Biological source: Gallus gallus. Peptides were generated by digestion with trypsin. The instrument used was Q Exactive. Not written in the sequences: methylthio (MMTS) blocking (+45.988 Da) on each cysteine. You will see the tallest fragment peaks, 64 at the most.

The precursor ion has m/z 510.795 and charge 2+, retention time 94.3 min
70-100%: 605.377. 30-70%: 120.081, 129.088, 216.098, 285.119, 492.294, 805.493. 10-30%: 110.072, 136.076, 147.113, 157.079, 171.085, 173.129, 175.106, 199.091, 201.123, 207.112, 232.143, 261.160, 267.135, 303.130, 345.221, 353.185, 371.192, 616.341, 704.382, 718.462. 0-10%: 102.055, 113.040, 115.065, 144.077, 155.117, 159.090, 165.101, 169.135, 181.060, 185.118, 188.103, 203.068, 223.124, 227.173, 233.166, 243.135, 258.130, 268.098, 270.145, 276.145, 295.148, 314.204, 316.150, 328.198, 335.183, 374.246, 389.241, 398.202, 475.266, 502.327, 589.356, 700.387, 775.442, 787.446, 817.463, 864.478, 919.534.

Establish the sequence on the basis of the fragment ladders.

The precursor, m/z 510.795 with charge state 2+, has neutral mass 1019.575 Da.

y-ion series, C-terminus onward, starting at 19.018 (water plus a proton):
y2 232.143: +213.125 = a mass that would fit G + R, or N + V
y3 345.221: +113.078 = L/I
y4 492.294: +147.073 = F
y5 605.377: +113.083 = L/I
y6 718.462: +113.085 = L/I
y7 805.493: +87.031 = S
y8 919.534: +114.041 = N
Going from the last y ion to the whole peptide (MH+): 101.05 = T

The b series is read from the N-terminus and starts from a proton (1.007):
b2 216.098: +215.091 = a mass that would fit N + T, or Q + S
b3 303.130: +87.032 = S

These steps get as far as TNSLLFL<gap 213.125>, leaving the gaps open. Each L may be isoleucine.

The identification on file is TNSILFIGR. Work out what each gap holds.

213.125 Da is GR, whose residues add up to 213.123.
Calculated mass 1019.576 Da; observed 1019.575 Da.

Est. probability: 0.99
Marked peaks:
immonium F: 120.081
int(SI-28): 173.129
a2: 188.103
int(SI): 201.123
b2: 216.098
y2: 232.143
int(LF-28): 233.166
int(LF): 261.160
b3-18: 285.119
b3: 303.130
y3-17: 328.198
y3: 345.221
int(ILF): 374.246
b4-18: 398.202
y4-17: 475.266
y4: 492.294
y5: 605.377
y6: 718.462
y7: 805.493
y8: 919.534